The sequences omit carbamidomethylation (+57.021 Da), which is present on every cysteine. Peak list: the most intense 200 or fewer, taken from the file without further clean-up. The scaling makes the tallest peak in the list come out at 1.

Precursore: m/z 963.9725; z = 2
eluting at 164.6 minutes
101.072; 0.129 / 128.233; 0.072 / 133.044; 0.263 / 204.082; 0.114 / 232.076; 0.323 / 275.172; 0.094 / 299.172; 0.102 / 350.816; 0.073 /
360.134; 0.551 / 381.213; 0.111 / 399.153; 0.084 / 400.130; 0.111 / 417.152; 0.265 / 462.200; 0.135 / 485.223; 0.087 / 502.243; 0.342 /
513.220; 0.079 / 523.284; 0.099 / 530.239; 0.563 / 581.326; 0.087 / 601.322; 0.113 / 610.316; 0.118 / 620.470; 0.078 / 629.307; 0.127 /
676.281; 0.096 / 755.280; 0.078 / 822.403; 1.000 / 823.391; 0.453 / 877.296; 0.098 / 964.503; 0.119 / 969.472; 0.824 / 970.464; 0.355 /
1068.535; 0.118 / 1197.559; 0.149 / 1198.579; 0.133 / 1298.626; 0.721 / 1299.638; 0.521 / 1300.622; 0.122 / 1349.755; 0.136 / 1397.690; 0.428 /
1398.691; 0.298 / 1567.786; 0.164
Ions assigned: y2+ = 275.17 | y4+ = 523.28 | y5+ = 610.32 | y7+ = 822.40 | y8+ = 969.47 | y9+ = 1068.54 | y10+ = 1197.56 | y11+ = 1298.63 | y12+ = 1397.69 | y14+ = 1567.79 | b2+ = 232.08 | b3+ = 360.13 | b4+ = 417.15 | b5+ = 530.24 | b6+ = 629.31 | b4-NH3+ = 400.13 | b5-NH3+ = 513.22 | a1+ = 133.04 | a2+ = 204.08 | a5+ = 502.24 | QGL internal = 299.17 | imm. Q = 101.07 | y11+ 13C = 1299.64 | y12+ 13C = 1398.69
Candidate sequences: {"CAQGLVTEVFPDSTFQK": 0.99}
Theoretical neutral mass: 1925.9193 Da; Precursor mass error: +5.8 ppm; Bond coverage: 12 of 16; Source protein: Enoyl-CoA delta isomerase 2 (ECI2, O75521); Protein's organism: Homo sapiens; Neutral mass: 1925.930 Da; Residues the ladder does not order: C1-A2, P11-D12, T14-F15, Q16-K17

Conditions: The sample was obtained from Homo sapiens. Sample details: material: colorectal tissue, microdissected cells (FFPE); clinical group: adenoma. Fragment ions were generated by HCD.